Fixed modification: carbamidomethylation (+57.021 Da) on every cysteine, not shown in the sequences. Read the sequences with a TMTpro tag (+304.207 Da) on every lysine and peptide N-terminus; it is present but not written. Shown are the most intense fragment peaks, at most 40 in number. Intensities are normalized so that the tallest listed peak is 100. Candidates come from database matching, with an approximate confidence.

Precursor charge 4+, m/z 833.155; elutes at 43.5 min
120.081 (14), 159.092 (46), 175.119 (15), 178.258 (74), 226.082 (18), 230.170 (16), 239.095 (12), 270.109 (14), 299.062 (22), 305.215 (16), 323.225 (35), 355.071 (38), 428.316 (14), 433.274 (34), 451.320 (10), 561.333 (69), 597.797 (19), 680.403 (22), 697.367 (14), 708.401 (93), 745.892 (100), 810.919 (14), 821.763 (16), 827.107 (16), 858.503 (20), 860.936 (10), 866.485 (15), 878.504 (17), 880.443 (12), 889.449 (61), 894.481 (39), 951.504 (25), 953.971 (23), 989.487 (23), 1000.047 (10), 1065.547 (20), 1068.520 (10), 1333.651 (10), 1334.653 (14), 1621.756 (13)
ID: QQFWGNEGTAEGTEPSQSERPEEK (0.90)
Modified residues: only the fixed ones
Elemental formula: C130[13C]14H219N35[15N]4O51
Monoisotopic mass: 3328.6093 Da
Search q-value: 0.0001
Annotated peaks: {"y1+": 451.320, "y9++": 697.367, "y10++": 745.892, "y12++": 860.936, "y13++": 889.449, "y14++": 953.971, "y15++": 989.487, "y17++": 1068.520, "b1+": 433.274, "b2+": 561.333, "b3+": 708.401, "b4+": 894.481, "b5+": 951.504, "b6+": 1065.547, "y13-H2O++": 880.443, "b9-H2O+": 1334.653, "a3+": 680.403, "a4+": 866.485, "Imm-F": 120.081, "Imm-W": 159.092, "cleaved tag": 305.215}

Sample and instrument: Sample origin: Mus musculus. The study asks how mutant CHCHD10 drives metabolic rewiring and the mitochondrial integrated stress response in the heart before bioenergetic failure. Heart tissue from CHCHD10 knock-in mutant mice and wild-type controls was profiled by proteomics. Conditions of this sample: material: heart. Digestion of the proteins employed trypsin. MS instrument: Orbitrap Fusion Lumos | fragmentation: HCD.